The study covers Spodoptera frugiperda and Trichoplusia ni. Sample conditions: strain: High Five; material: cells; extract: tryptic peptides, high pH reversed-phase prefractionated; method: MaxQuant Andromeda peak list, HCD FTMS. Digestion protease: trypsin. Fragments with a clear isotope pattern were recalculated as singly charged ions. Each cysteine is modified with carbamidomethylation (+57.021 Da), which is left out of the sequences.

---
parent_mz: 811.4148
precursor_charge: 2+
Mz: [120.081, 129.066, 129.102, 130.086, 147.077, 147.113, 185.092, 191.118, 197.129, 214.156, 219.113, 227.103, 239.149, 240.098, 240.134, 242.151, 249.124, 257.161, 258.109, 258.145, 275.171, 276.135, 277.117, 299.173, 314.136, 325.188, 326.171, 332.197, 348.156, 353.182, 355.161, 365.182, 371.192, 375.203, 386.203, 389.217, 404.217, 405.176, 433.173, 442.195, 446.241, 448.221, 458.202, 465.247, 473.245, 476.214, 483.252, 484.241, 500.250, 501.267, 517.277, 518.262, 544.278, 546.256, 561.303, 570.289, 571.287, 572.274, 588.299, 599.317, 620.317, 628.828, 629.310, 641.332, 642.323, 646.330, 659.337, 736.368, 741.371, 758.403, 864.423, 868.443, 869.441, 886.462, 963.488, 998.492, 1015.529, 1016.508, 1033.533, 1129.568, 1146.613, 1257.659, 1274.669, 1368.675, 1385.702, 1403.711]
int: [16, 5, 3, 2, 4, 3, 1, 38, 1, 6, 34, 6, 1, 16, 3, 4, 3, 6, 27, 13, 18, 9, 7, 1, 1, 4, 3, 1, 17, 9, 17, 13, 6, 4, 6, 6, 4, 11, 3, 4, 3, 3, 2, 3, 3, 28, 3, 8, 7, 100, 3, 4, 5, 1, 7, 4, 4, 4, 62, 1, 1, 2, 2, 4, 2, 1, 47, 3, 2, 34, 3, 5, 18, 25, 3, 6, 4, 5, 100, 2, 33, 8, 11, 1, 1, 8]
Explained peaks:
- 147.113: y1 +K
- 275.171: y2 +Q
- 404.217: y3 +E
- 501.267: y4 +P
- 588.299: y5 +S
- 659.337: y6 +A
- 758.403: y7 +V
- 886.462: y8 +Q
- 1033.533: y9 +F
- 1146.613: y10 +I
- 1274.669: y11 +Q
- 1403.711: y12 +E
- 219.113: b2 +AF
- 348.156: b3 +E
- 476.214: b4 +Q
- 736.368: b6 +IF
- 864.423: b7 +Q
- 963.488: b8 +V
- 129.102: y1-H2O
- 130.086: y1-NH3
- 257.161: y2-H2O
- 258.145: y2-NH3
- 386.203: y3-H2O
- 483.252: y4-H2O
- 484.241: y4-NH3
- 570.289: y5-H2O
- 641.332: y6-H2O
- 741.371: y7-NH3
- 371.192: y7-NH3^2+
- 868.443: y8-H2O
- 869.441: y8-NH3
- 1015.529: y9-H2O
- 1257.659: y11-NH3
- 628.828: y11-H2O^2+
- 1385.702: y12-H2O
- 458.202: b4-H2O
- 571.287: b5-H2O
- 572.274: b5-NH3
- 191.118: a2
- 448.221: a4
- 185.092: int(SP)
- 214.156: int(QI-CO)
- 227.103: int(PE)
- 240.098: int(EQ-H2O)
- 242.151: int(QI)
- 249.124: int(FE-CO)
- 258.109: int(EQ)
- 276.135: int(FQ)
- 277.117: int(FE)
- 299.173: int(QVA)
- 314.136: int(SPE)
- 355.161: int(PEQ)
- 375.203: int(FQV)
- 389.217: int(QIF)
- 405.176: int(FEQ)
- 442.195: int(SPEQ)
- 446.241: int(FQVA)
- 517.277: int(QIFQ)
- 518.262: int(FEQI)
- 120.081: immonium F
Proposed peptides:
- AFEQIFQVASPEQK (99%)
PTMs: none
Elemental formula: C74H112N18O23
Calculated monoisotopic mass: 1620.8148 Da
Precursor mass error: +0.2 ppm
Intensity explained: 90%
Bonds covered: 12 of 13
Observed mass: 1620.815 Da
Order not fixed by the main ion series: A1-F2